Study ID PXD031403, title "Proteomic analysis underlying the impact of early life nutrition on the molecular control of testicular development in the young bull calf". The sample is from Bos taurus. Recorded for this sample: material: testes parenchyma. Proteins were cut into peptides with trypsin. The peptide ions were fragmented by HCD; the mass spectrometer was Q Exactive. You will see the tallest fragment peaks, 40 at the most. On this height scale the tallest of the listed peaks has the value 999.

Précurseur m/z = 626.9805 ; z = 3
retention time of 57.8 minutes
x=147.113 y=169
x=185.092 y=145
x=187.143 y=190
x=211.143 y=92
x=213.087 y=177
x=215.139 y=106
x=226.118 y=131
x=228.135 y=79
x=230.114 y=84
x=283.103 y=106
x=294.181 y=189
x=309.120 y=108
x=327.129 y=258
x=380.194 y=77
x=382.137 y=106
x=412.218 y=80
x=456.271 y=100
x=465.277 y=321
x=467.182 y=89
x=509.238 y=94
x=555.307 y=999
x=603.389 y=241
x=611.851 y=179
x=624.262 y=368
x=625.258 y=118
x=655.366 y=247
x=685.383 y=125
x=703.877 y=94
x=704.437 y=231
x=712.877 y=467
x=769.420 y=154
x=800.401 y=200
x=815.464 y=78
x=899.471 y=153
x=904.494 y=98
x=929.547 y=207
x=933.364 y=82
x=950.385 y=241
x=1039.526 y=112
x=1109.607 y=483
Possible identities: {"LEHEDPNDPQTPLVFK": "secure"}
PTMs: none | Formula: C84H127N21O28 | Theoretical neutral mass: 1877.9159 Da | Mass error: +2.0 ppm | Matched intensity: 39% | From protein: Pitrilysin metalloproteinase 1 (PITRM1, F1MFA3) | Position in protein: 182-197 | Taxon: Bos taurus | Measured neutral mass: 1877.920 Da | Residues the ladder does not order: L1-H3, P6-D8, P9-Q10, P12-V14
Peaks accounted for: 147.113 is y1, 294.181 is y2, 603.389 is y5, 704.437 is y6, 929.547 is y8, 465.277 is y8++, 380.194 is b3, 509.238 is b4, 624.262 is b5, 950.385 is b8, 815.464 is y7-NH3, 456.271 is y8-H2O++, 933.364 is b8-NH3, 467.182 is b8-NH3++, 215.139 is a2, 327.129 is internal-DPN, 382.137 is internal-HED